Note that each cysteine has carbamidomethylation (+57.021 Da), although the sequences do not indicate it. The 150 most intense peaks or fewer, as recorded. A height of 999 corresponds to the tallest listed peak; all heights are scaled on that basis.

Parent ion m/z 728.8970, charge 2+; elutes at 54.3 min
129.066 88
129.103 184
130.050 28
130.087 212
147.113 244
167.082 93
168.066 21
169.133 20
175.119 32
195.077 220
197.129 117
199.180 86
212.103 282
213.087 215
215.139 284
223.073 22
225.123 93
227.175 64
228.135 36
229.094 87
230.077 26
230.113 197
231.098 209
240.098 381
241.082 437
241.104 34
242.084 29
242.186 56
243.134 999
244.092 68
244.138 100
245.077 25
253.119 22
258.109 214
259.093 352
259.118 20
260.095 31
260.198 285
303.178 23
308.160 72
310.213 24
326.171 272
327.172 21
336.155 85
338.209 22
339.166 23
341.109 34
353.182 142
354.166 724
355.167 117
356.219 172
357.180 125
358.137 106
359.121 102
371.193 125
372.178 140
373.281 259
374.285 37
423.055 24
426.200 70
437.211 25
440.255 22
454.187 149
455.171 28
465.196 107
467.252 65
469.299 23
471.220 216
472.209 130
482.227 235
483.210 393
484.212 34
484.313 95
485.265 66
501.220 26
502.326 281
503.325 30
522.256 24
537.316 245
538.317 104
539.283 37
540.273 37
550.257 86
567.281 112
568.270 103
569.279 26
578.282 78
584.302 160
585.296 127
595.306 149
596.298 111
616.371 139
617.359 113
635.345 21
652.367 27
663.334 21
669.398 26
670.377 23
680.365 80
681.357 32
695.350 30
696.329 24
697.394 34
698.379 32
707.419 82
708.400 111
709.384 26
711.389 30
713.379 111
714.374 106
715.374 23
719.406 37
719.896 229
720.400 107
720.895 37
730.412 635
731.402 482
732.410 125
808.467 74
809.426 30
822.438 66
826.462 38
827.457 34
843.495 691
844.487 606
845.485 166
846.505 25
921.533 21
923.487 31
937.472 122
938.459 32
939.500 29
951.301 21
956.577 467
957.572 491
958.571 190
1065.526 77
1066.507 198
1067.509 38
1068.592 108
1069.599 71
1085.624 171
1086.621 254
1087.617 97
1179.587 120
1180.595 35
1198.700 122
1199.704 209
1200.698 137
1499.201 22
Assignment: QELELLNN[Deamidated]ELLK, 80% / QELELLN[Deamidated]NELLK, 15%
Protein match: Angiopoietin-related protein 2 (ANGPTL2, Q9UKU9)
Position in protein: 87-98
Taxon: Homo sapiens
Explained peaks for the leading candidate: 129.103 is y1-H2O, 130.087 is y1-NH3, 147.113 is y1, 199.180 is internal-LL-CO, 215.139 is internal-EL-CO, 225.123 is internal-EL-H2O, 227.175 is internal-LL, 228.135 is internal-LN, 230.077 is internal-NN[Deamidated], 230.113 is a2, 240.098 is b2-H2O, 241.082 is b2-NH3, 241.104 is b2-H2O 13C, 242.084 is b2-NH3 13C, 243.134 is internal-EL, 244.138 is internal-EL 13C, 245.077 is internal-N[Deamidated]E, 258.109 is b2, 260.198 is y2, 338.209 is internal-LEL-H2O, 353.182 is b3-H2O, 354.166 is b3-NH3, 355.167 is b3-NH3 13C, 356.219 is internal-LEL, 359.121 is internal-NN[Deamidated]E, 371.193 is b3, 372.178 is internal-ELE, 373.281 is y3, 374.285 is y3 13C, 472.209 is internal-LNN[Deamidated]E, 482.227 is b4-H2O, 483.210 is b4-NH3, 484.212 is b4-NH3 13C, 484.313 is y4-H2O, 485.265 is internal-ELEL, 502.326 is y4, 503.325 is y4 13C, 595.306 is b5-H2O, 596.298 is b5-NH3, 617.359 is y5, 708.400 is b6-H2O, 709.384 is b6-NH3, 713.379 is y6-H2O, 714.374 is y6-NH3, 715.374 is y6-NH3 13C, 719.896 is precursor-H2O(2+), 720.400 is precursor-H2O(2+) 13C, 720.895 is precursor-H2O(2+) 13C2, 731.402 is y6, 732.410 is y6 13C, 822.438 is b7-H2O, 826.462 is y7-H2O, 844.487 is y7, 845.485 is y7 13C, 937.472 is b8-H2O, 938.459 is b8-NH3, 957.572 is y8, 958.571 is y8 13C, 1066.507 is b9-H2O, 1067.509 is b9-H2O 13C, 1068.592 is y9-H2O, 1069.599 is y9-H2O 13C, 1086.621 is y9, 1087.617 is y9 13C, 1179.587 is b10-H2O, 1180.595 is b10-H2O 13C, 1199.704 is y10, 1200.698 is y10 13C

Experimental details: Source species: Homo sapiens. Proteolytic enzyme: trypsin. Note that fragmentation was by HCD.